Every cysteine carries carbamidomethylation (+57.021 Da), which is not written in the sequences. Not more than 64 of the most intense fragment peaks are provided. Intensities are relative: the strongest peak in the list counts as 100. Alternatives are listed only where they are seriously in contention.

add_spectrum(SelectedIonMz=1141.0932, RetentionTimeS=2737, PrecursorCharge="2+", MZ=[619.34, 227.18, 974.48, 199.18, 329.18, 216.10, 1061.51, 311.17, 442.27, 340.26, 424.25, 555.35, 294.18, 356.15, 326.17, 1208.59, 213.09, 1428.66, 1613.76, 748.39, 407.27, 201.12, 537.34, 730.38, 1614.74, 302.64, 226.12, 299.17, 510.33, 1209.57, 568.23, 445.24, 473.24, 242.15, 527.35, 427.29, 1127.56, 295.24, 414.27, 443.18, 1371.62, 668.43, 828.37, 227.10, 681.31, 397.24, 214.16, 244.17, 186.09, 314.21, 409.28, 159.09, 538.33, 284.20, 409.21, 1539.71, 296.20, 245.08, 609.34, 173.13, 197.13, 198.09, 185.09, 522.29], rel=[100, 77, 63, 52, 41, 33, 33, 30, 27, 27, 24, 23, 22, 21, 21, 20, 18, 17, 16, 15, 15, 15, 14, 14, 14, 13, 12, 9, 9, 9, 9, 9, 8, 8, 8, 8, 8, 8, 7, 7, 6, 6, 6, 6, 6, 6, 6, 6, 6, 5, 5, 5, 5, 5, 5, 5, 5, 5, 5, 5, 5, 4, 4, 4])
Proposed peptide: LILSQIGQGYFSPEEPDLFK - almost certain
Chemical formula: C107H161N23O32 | Mass error: +1.8 ppm | Share of listed intensity explained: 83% | Cleavages seen: 14 of 19 | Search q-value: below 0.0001 | Precursor neutral mass: 2280.172 Da
Fragment assignments: [(173.13, "internal LS-CO"), (185.09, "internal SP"), (186.09, "internal GQ"), (198.09, "internal SQ-H2O"), (199.18, "a2"), (201.12, "internal LS"), (213.09, "internal PD"), (214.16, "internal QI-CO"), (216.10, "internal SQ"), (227.10, "internal PE"), (227.18, "b2"), (242.15, "internal QI"), (294.18, "y2"), (296.20, "internal ILS-H2O"), (299.17, "internal QIG"), (311.17, "internal LSQ-H2O"), (314.21, "internal ILS"), (326.17, "internal PDL"), (329.18, "internal LSQ"), (340.26, "b3"), (356.15, "internal PEE"), (407.27, "y3"), (409.28, "b4-H2O"), (427.29, "b4"), (442.27, "internal ILSQ"), (443.18, "internal SPEE"), (473.24, "internal PDLF"), (522.29, "y4"), (527.35, "a5"), (537.34, "b5-H2O"), (555.35, "b5"), (568.23, "internal PEEPD"), (619.34, "y5"), (668.43, "b6"), (681.31, "internal PEEPDL"), (730.38, "y6-H2O"), (748.39, "y6"), (974.48, "y8"), (1061.51, "y9"), (1208.59, "y10"), (1428.66, "y12"), (1539.71, "y13-NH3"), (1613.76, "y14")]

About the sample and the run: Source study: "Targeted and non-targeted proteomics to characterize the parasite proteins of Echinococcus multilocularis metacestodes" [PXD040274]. This one is from Echinococcus multilocularis. Recorded for this sample: material: metacestode vesicle tissue; method: nanoLC C18, Q Exactive, data-dependent label-free. Digest: trypsin. Fragmentation mode: HCD.